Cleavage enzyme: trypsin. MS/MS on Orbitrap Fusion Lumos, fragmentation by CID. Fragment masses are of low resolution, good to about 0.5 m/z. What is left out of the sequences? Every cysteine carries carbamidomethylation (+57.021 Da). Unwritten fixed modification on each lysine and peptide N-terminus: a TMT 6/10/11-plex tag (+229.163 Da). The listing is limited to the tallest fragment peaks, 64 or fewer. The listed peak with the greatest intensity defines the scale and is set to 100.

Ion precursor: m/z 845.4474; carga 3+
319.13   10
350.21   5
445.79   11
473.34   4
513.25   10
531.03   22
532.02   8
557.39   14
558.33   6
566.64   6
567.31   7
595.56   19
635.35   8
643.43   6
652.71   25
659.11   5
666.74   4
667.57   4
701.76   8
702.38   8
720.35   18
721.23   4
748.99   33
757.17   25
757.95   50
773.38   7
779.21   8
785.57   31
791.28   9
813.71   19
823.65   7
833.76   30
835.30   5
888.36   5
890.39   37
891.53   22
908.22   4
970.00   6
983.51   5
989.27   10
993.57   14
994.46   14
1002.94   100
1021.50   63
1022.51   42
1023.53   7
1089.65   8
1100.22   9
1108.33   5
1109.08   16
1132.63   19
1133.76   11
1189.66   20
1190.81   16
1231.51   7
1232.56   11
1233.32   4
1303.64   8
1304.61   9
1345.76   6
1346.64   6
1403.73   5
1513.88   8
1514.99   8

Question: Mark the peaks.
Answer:
y2 319.13
y4 531.03
y5 888.36
y7 1132.63
y8 1189.66
y8 2+ 595.56
y9 1303.64
y9 2+ 652.71
y11 1513.88
y11 2+ 757.17
y14 2+ 908.22
y15 2+ 989.27
b3 557.39
b4 720.35
b5 833.76
b6 890.39
b6 2+ 445.79
b7 1021.50
b9 1231.51
b10 1345.76
b11 2+ 701.76
b14 2+ 1002.94
b16 2+ 1109.08
b17 3+ 785.57
y4-H2O 513.25
y9-H2O 2+ 643.43
b14-H2O 2+ or a7 993.57
y4 13C 532.02
b3 13C 558.33
b4 13C 721.23
b6 13C 891.53
b7 13C 1022.51
y7 13C 1133.76
y8 13C 1190.81
b10 13C 1346.64
y11 13C 1514.99

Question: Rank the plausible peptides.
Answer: QAQYLGMPINGPFKPDHY (99%)

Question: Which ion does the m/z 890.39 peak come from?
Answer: m/z 890.39 represents b6, namely the first 6 residues (QAQYLG), charge 1+.

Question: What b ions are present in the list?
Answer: b3, b4, b5, b6, b7, b9, b10, b11, b14, b16 and b17.

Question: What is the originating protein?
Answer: Adenosylhomocysteinase (Ahcy, P50247), residues 413 to 430 (not unique: other genes encoding it, 2).

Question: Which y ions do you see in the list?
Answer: y2, y4, y5, y7, y8, y9, y11, y14 and y15.